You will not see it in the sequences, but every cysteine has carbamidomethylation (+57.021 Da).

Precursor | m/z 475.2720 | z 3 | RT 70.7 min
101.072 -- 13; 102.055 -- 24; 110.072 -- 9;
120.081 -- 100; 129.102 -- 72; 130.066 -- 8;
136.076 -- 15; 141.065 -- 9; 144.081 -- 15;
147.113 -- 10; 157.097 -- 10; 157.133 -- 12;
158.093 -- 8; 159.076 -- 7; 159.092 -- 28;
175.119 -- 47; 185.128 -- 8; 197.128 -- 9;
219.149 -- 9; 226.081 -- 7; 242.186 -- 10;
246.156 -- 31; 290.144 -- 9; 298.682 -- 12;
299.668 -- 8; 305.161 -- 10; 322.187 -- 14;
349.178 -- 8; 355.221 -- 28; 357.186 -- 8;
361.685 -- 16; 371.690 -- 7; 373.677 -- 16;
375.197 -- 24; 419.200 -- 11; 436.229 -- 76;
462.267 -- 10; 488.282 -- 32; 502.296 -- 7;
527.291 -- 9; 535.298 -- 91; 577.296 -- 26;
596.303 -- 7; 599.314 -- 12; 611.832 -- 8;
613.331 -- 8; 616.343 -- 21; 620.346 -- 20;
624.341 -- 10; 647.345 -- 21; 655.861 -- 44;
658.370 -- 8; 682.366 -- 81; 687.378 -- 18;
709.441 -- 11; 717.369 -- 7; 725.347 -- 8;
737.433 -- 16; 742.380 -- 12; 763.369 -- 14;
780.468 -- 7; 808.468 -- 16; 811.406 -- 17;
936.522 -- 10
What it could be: {"LAERGPLAQIEAR": 0.99}
Elemental formula: C61H106N20O19 | Calculated mass: 1422.7943 Da | Protein: Protein-cysteine N-palmitoyltransferase HHAT-like protein (Hhatl, Q9D1G3) | Protein positions: 405-417 | Species: Mus musculus | Neutral mass: 1422.794 Da
Fragment matches:
ion	m/z
Imm-Q	101.072
Imm-E	102.055
a(2)	157.133
y(1)-NH3	158.093
y(1)	175.119
b(2)	185.128
y(2)	246.156
y(5)-H2O^2+	299.668
y(3)-H2O	357.186
y(3)	375.197
y(4)	488.282
b(5)	527.291
y(5)-NH3	599.314
y(11)-NH3^2+	611.832
y(5)	616.343
y(11)^2+	620.346
b(6)	624.341
y(12)-NH3^2+	647.345
y(12)^2+	655.861
y(6)	687.378
b(7)	737.433
a(8)	780.468
b(8)	808.468
b(9)	936.522
Probable co-eluting peptide: LKENQEFVNFR [z=3] - b(2) 242.186, y(2) 322.187, y(3) 436.229, y(4) 535.298, b(5) 613.331, y(5) 682.366, y(6) 811.406

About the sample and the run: The sample comes from Mus musculus. Experimental condition: genotype: wild type; material: skeletal muscle; extract: integral membrane fraction (carbonate-extracted); time: adult. The digest was prepared with trypsin.